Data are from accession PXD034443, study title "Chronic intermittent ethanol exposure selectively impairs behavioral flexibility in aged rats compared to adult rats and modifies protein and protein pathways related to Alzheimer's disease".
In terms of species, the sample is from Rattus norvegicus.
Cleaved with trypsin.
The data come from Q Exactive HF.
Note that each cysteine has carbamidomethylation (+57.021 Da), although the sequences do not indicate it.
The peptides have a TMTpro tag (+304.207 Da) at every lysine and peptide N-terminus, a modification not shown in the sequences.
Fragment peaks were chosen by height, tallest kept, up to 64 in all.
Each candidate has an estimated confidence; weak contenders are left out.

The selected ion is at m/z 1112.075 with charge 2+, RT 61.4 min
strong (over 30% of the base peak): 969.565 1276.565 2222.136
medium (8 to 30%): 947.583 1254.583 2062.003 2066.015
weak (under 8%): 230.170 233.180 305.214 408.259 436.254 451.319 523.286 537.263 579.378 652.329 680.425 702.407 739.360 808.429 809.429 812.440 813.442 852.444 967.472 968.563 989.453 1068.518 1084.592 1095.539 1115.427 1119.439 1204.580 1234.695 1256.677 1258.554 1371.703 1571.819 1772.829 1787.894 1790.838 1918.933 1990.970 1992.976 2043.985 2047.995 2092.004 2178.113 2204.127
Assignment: MSESLDTADPAVTGAK and a sodium ion in place of a proton (+21.982 Da), position not fixed by the fragments [high, 90%]
From protein: Ras-related protein Rab-3A (Rab3a, P63012)
Protein positions: 187-202
Measured neutral mass: 2222.135 Da
Fragment ions: b9 1276.565, y7 947.583, y10 1256.677, b6 967.472, b1 436.254, y1 451.319, y13 1571.819, y15 1787.894, b3 652.329, y4 680.425, whole tag 305.214, b4 739.360, y3 579.378, y11 1371.703, b5 852.444, b7 1068.518, b15 1772.829, b9-H2O 1258.554, b2 523.286, a1 408.259, y8 1084.592